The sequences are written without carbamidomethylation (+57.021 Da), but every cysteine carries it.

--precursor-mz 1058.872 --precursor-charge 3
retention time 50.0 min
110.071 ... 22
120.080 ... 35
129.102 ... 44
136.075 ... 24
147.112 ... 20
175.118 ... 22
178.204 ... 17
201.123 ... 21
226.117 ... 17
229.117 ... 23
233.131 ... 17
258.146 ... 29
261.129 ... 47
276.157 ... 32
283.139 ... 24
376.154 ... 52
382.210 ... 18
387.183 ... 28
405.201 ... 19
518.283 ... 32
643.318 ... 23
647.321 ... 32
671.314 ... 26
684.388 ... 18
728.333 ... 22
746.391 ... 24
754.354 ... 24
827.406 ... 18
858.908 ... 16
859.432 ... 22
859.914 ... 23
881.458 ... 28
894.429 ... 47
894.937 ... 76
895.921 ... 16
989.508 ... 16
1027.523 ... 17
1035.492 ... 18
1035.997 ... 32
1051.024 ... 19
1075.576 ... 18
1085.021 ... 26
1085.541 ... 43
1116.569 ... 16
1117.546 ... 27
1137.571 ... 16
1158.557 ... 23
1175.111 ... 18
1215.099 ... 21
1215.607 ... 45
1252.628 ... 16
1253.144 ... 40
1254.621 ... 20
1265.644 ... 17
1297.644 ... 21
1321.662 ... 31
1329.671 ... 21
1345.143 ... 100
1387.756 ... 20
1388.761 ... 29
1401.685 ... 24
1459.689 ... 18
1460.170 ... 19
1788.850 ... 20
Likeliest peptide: VESFAHGVCFSREPLAPGQVFLVEIEEK
Match confidence: very high, 99%
Modified residues: only the fixed ones | Chemical formula: C144H220N36O43S | Calculated mass: 3173.5856 Da | Bonds covered: 15 of 27 | Observed mass: 3173.594 Da | Stretches of unproven order: V1-E2, S3-H6, C9-L15, P17-Q19
Ion assignments:
- 110.071: immonium H
- 120.080: immonium F
- 129.102: y1-H2O
- 147.112: y1
- 201.123: a2
- 226.117: internal APG
- 229.117: b2
- 258.146: y2-H2O
- 276.157: y2
- 283.139: internal PGQ
- 382.210: internal PGQV
- 387.183: y3-H2O
- 405.201: y3
- 518.283: y4
- 643.318: a6
- 647.321: y5
- 671.314: b6
- 728.333: b7
- 746.391: y6
- 827.406: b8
- 858.908: b15++
- 894.429: b16++
- 894.937: b16++ isotope
- 989.508: y8-NH3
- 1035.492: b19++
- 1035.997: b19++ isotope
- 1085.021: b20++
- 1158.557: b21++
- 1215.099: b22++
- 1215.607: y21-NH3++
- 1252.628: y22++
- 1387.756: y12
- 1388.761: y12 isotope

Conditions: Fragmentation used: HCD. The peptides are synthetic standards.